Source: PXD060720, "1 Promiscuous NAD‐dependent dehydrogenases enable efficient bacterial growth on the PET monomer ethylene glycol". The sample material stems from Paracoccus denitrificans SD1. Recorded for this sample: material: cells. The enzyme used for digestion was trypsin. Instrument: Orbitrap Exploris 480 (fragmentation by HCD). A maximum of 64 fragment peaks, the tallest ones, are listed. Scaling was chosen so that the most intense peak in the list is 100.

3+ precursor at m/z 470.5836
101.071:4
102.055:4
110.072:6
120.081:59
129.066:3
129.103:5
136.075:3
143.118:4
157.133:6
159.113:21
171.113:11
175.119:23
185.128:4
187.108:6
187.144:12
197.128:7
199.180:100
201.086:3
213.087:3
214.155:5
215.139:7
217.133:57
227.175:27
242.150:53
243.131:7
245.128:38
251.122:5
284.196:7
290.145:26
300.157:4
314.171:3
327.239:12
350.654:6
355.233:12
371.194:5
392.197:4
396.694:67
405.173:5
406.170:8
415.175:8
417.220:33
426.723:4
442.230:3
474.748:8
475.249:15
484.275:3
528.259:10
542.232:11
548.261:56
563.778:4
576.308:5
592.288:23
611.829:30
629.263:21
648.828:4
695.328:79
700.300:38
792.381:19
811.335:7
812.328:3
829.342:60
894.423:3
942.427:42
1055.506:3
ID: LLGAIIEASHDDR, 0.99
Formula: C60H100N18O21
Monoisotopic mass: 1408.7310 Da
Precursor error: -1.5 ppm
Explained intensity: 50%
Backbone bonds with an ion: 12 of 12
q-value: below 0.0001
Stretches of unproven order: none
Fragment matches:
101.071:4 int(GA-28)
102.055:4 immonium E
110.072:6 immonium H
120.081:59 none
129.066:3 int(GA)
129.103:5 none
136.075:3 none
143.118:4 int(LG-28)
157.133:6 int(AI-28)
159.113:21 none
171.113:11 int(LG)
175.119:23 y1
185.128:4 int(AI)
187.108:6 none
187.144:12 none
197.128:7 none
199.180:100 a2
201.086:3 int(EA)
213.087:3 none
214.155:5 none
215.139:7 int(IE-28)
217.133:57 none
227.175:27 b2
242.150:53 int(LGA)
243.131:7 int(IE)
245.128:38 none
251.122:5 none
284.196:7 b3
290.145:26 y2
300.157:4 none
314.171:3 int(IEA)
327.239:12 a4
350.654:6 y6^2
355.233:12 b4
371.194:5 none
392.197:4 none
396.694:67 none
405.173:5 y3
406.170:8 y7-18^2
415.175:8 y7^2
417.220:33 none
426.723:4 none
442.230:3 none
474.748:8 none
475.249:15 none
484.275:3 none
528.259:10 y9^2
542.232:11 y4
548.261:56 none
563.778:4 y10^2
576.308:5 none
592.288:23 y11^2
611.829:30 none
629.263:21 y5
648.828:4 y12^2
695.328:79 none
700.300:38 y6
792.381:19 none
811.335:7 y7-18
812.328:3 none
829.342:60 y7
894.423:3 none
942.427:42 y8
1055.506:3 y9
Probably mixed in: FPFMGNAR [z=2] - b2 245.128, b3 392.197, y4 417.220, y5 548.261, y6 695.328, y7 792.381